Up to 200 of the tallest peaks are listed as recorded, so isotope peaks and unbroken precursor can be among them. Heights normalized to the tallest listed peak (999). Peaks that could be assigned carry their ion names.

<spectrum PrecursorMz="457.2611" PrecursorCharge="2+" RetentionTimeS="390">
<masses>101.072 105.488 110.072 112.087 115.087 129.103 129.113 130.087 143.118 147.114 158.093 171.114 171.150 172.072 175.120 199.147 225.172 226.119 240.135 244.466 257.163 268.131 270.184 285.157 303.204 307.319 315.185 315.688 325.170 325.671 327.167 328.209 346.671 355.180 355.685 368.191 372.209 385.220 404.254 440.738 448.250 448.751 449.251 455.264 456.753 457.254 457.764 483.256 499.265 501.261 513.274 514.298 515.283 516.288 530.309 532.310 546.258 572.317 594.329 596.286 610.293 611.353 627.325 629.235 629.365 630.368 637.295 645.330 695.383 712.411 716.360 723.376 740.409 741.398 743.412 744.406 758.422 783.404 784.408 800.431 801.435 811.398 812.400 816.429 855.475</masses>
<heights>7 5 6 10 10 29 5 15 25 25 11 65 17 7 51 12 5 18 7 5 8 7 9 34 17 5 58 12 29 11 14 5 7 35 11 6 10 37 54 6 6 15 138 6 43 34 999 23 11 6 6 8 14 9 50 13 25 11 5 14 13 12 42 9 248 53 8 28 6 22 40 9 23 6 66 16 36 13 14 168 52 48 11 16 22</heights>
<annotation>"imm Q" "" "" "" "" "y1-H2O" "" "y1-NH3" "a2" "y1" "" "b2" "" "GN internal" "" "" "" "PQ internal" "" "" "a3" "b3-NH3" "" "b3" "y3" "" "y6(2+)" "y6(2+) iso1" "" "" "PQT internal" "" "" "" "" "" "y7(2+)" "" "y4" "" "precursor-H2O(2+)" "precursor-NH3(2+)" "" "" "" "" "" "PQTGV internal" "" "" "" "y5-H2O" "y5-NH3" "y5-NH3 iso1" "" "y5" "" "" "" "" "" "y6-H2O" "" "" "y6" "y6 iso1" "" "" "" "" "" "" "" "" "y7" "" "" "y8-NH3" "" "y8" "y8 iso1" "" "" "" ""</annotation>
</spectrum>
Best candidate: LGNPQTGVK [almost certain]
Monoisotopic mass: 912.5029 Da | Precursor error: +5.2 ppm | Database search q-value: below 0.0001 | Protein's organism: Acididesulfobacillus acetoxydans | Observed mass: 912.508 Da | Residues whose order the peaks leave open: G7-V8

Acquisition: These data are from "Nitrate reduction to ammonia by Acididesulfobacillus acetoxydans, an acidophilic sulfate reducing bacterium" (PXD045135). Sample: Acididesulfobacillus acetoxydans. Sample details: strain: DSM 29876; material: cells; medium: anoxic basal medium with glycerol and yeast extract; time: mid-exponential phase; treatment: nitrate as electron acceptor (20 mM nitrate). Proteins were subjected to digestion with trypsin. Recorded with HCD fragmentation (instrument: Orbitrap Exploris 480).